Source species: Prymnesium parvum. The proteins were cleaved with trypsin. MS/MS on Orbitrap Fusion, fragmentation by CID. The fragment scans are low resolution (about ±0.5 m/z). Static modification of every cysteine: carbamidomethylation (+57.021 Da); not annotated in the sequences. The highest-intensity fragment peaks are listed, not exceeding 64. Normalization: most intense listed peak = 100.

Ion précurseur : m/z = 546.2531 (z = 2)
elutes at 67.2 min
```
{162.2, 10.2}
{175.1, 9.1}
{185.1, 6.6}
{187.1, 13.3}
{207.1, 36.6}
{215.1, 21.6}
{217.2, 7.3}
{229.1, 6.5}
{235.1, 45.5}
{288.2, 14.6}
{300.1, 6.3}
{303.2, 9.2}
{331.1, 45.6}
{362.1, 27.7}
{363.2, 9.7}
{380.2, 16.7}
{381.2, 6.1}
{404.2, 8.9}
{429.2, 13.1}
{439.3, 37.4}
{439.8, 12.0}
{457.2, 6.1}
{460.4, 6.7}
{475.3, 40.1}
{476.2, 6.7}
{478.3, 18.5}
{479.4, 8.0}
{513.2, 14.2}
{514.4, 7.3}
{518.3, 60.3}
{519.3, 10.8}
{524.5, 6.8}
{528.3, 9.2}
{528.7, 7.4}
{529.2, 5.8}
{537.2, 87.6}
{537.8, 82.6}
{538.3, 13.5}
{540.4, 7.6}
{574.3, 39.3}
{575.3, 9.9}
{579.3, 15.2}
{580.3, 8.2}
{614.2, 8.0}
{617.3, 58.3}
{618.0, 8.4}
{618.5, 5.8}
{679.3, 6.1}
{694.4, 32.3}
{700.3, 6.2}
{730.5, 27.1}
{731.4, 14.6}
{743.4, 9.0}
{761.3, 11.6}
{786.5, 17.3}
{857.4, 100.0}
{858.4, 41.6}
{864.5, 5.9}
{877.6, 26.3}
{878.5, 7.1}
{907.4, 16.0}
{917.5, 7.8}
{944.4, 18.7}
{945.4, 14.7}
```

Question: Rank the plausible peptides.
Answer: FSYDTFPSK, 99%

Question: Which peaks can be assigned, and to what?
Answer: 857.4 is y7; 537.2 is parent-H2O^2+; 331.1 is y3; 235.1 is b2; 207.1 is a2; 694.4 is y6; 944.4 is y8; 478.3 is y4; 380.2 is b3-H2O; 579.3 is y5; 513.2 is b4; 429.2 is y7^2+; 761.3 is b6; 614.2 is b5; 479.4 is y4 isotope; 917.5 is a8; 460.4 is y4-H2O

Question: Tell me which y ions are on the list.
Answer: y3, y4, y5, y6, y7 and y8.

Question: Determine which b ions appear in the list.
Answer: b2, b4, b5 and b6.